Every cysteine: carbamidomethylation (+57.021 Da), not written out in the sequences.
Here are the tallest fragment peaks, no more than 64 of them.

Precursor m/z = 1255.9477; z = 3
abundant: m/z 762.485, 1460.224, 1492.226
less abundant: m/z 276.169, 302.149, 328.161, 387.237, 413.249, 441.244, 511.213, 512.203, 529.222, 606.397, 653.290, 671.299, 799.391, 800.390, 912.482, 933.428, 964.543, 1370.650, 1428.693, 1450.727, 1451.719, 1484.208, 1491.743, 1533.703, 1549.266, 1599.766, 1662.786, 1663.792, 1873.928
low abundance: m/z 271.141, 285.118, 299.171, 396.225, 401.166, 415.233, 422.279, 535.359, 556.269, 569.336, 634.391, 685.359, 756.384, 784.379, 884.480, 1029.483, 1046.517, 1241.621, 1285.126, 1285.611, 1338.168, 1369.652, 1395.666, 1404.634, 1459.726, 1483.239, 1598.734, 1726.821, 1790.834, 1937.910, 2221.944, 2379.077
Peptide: AAQGIDDIPFGITSNTDIFKEYEM[+15.9949]ESDGVALFKK, 90%
Monoisotopic mass: 3764.8131 Da; Intensity explained: 35%; Backbone bonds with an ion: 12 of 33; From protein: Protein disulfide-isomerase (MEDL_49254, A0A8S3TYR7); Protein's organism: Mytilus edulis; Neutral mass: 3764.821 Da; Order not fixed by the main ion series: A1-Q3, P9-Y22, E23-E25, S26-D27, G28-V29, F32-K34
Ion assignments: b3 at 271.141; int QGI at 299.171; int PFG at 302.149; b4 at 328.161; int GIDD at 401.166; a5 at 413.249; int IPFG at 415.233; y3 at 422.279; b5 at 441.244; y4 at 535.359; b6 at 556.269; y5 at 606.397; b7-H2O at 653.290; b7 at 671.299; a8 at 756.384; y7 at 762.485; b8 at 784.379; y9 at 964.543; y12 at 1369.652; y12 M+1 at 1370.650; b31-H2O 2+ at 1663.792

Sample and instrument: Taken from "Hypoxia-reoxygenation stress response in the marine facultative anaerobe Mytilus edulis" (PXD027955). Origin (species): Mytilus edulis. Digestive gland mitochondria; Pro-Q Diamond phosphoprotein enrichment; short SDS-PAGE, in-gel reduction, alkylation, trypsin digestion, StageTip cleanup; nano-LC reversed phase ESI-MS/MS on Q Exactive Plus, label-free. Sample details: material: digestive gland mitochondria; extract: phosphoprotein enrichment; treatment: hypoxia-reoxygenation (10 min anoxia, 15 min reoxygenation). Cleavage enzyme: trypsin.